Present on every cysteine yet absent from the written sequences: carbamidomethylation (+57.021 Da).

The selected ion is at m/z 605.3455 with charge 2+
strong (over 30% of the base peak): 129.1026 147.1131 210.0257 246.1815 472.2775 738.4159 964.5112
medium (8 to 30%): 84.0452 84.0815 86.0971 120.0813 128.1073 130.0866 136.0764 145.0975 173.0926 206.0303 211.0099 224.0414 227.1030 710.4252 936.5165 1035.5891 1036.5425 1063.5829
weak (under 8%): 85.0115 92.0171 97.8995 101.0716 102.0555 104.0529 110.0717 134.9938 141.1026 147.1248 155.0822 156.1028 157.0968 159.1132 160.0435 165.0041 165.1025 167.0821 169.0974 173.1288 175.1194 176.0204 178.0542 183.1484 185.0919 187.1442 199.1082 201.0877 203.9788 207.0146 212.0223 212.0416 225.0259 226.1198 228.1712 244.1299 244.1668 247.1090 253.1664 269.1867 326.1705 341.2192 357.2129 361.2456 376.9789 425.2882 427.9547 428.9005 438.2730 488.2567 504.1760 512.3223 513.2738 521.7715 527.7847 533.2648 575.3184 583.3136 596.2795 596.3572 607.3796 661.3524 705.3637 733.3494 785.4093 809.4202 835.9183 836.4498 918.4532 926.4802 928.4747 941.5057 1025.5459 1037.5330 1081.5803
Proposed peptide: [+42.0106]-IIRSPEPEVK
Match confidence: very strong, 99%
Modifications: acetylation on the N-terminus
Molecular formula: C54H92N14O17
Calculated mass: 1208.6765 Da
Precursor error: -0.0 ppm
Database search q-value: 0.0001
Measured neutral mass: 1208.676 Da
Order taken from the database: P5-E6, P7-E8
Peak assignments:
147.1131: y1
246.1815: y2
472.2775: y4
785.4093: y7
941.5057: y8
156.1028: b1
269.1867: b2
425.2882: b3
512.3223: b4
738.4159: b6
964.5112: b8
1063.5829: b9
129.1026: y1-H2O
130.0866: y1-NH3
228.1712: y2-H2O
357.2129: y3-H2O
583.3136: y5-H2O
128.1073: a1
710.4252: a6
936.5165: a8
1035.5891: a9
157.0968: internal SP-CO
167.0821: internal SP-H2O
185.0919: internal SP
199.1082: internal PE-CO
227.1030: internal PE
326.1705: internal PEV
84.0452: immonium E-H2O
84.0815: immonium K-NH3
86.0971: immonium L/I
102.0555: immonium E

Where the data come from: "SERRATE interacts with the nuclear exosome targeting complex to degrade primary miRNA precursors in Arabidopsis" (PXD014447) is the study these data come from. Source organism: Arabidopsis thaliana. Co-immunoprecipitation with tagged NEXT complex subunits (ZCCHC8A, ZCCHC8B, RBM7) and SERRATE from Arabidopsis flowers was used to identify interaction partners, compared with control IPs in wild-type Col-0. The study tests whether SERRATE recruits the nuclear exosome targeting complex to degrade primary miRNA precursors. Digested with trypsin. The instrument was Q Exactive.